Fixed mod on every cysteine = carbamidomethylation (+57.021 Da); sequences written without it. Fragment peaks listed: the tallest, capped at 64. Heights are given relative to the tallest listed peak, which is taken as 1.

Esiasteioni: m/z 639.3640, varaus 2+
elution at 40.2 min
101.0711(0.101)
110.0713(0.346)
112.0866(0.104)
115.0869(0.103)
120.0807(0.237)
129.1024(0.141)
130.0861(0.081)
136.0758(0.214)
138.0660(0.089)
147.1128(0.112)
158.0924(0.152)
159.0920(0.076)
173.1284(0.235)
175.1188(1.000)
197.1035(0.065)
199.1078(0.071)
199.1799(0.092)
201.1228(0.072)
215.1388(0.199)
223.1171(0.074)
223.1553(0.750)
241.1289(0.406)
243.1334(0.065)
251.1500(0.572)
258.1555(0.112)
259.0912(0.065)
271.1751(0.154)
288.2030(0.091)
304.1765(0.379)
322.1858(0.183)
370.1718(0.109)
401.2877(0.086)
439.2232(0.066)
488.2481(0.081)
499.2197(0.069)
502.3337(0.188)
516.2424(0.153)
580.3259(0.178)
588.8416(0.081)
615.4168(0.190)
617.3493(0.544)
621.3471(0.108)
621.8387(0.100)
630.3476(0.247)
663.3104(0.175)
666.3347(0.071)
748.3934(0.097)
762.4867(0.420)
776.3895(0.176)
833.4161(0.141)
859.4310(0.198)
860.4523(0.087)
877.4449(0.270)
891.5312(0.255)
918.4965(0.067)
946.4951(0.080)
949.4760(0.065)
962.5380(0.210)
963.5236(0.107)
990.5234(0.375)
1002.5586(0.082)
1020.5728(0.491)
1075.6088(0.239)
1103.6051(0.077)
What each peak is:
m/z 175.1188: y1 +R
m/z 288.2030: y2 +I
m/z 401.2877: y3 +L
m/z 502.3337: y4 +T
m/z 615.4168: y5 +L
m/z 762.4867: y6 +F
m/z 891.5312: y7 +E
m/z 1020.5728: y8 +E
m/z 588.8416: y9(2+) +R
m/z 258.1555: b2 +TR
m/z 516.2424: b4 +EE
m/z 663.3104: b5 +F
m/z 776.3895: b6 +L
m/z 877.4449: b7 +T
m/z 439.2232: b7(2+)
m/z 990.5234: b8 +L
m/z 1103.6051: b9 +I
m/z 158.0924: y1-17
m/z 271.1751: y2-17
m/z 1002.5586: y8-18
m/z 580.3259: y9-17(2+)
m/z 241.1289: b2-17
m/z 370.1718: b3-17
m/z 499.2197: b4-17
m/z 859.4310: b7-18
m/z 488.2481: a4
m/z 748.3934: a6
m/z 1075.6088: a9
m/z 215.1388: internal LT
m/z 259.0912: internal EE
m/z 112.0866: immonium R-17
m/z 120.0807: immonium F
Ranking:
1. TREEFLTLIR (confidence 99%)
PTMs: none
Molecular formula: C57H96N16O17
Matched intensity: 54%
Backbone bonds with an ion: 9 of 9
Precursor neutral mass: 1276.713 Da

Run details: Sample details: run type: standard. Ions fragmented via HCD. The peptides are synthetic standards.